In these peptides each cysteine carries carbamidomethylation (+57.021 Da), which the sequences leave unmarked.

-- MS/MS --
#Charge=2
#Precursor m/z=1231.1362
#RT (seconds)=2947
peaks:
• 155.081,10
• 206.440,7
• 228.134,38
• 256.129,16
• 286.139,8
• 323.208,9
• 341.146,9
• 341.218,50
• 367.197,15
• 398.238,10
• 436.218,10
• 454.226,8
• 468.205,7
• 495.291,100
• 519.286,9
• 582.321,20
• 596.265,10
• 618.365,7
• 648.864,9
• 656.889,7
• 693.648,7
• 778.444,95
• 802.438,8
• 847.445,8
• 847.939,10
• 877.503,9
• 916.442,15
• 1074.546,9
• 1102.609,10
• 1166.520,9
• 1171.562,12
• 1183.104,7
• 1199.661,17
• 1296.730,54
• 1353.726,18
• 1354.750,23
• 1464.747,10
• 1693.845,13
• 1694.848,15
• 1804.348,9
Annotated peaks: 341.218 y3 | 398.238 y4 | 495.291 y5 | 582.321 y6 | 778.444 y8 | 877.503 y9 | 1102.609 y11 | 1199.661 y12 | 1296.730 y13 | 648.864 y13^2+ | 1353.726 y14 | 847.445 y17^2+ | 228.134 b2 | 323.208 y3-H2O | 155.081 GP internal | 256.129 PAS internal | 286.139 SPT internal | 341.146 PN[+0.9840]Q internal | 367.197 PTPA internal | 454.226 PTPAS internal | 468.205 PASPN[+0.9840] internal | 519.286 PPPQV internal | 596.265 PASPN[+0.9840]Q internal | 847.939 y17^2+ M+1
Best match: NLSPTPASPN[+0.9840]QGPPPQVPVSPGPPK
Confidence in the match: moderate
Competing matches: NLSPTPASPNQ[+0.9840]GPPPQVPVSPGPPK [very low]
Too few site-determining ions to place the modification firmly.
Measured neutral mass: 2460.258 Da

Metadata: Species sampled: Homo sapiens. Conditions of this sample: clinical group: histologically normal; time: adult; material: prostate; extract: basic reversed-phase peptide fractionation; method: basic reversed-phase fractionation, LTQ Orbitrap Elite; fraction: 04. Proteolytic enzyme: trypsin. Frag. method: HCD.